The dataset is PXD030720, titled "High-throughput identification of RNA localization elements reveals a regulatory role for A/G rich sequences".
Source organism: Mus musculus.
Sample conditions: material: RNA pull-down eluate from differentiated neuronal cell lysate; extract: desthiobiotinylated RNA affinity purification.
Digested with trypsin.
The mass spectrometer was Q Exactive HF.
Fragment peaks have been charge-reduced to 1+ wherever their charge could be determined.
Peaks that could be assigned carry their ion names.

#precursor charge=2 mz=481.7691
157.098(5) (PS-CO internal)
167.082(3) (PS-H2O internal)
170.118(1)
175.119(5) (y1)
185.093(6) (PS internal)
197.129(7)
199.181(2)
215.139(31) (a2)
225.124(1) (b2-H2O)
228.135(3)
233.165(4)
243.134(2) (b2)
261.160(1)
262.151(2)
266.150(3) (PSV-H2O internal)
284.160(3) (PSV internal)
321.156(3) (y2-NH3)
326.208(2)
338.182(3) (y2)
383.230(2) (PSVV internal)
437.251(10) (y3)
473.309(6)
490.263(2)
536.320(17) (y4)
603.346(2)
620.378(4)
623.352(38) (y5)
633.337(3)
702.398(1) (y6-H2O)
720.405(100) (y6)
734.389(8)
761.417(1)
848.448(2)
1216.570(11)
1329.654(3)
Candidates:
- EIPSVVYR | 0.99
Mods: none | Calculated monoisotopic mass: 961.5233 Da | Error: +0.4 ppm | Matched intensity: 78% | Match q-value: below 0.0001 | From protein: Leucine-rich repeat protein SHOC-2 (Shoc2, O88520) | Order not shown by the fragments: E1-I2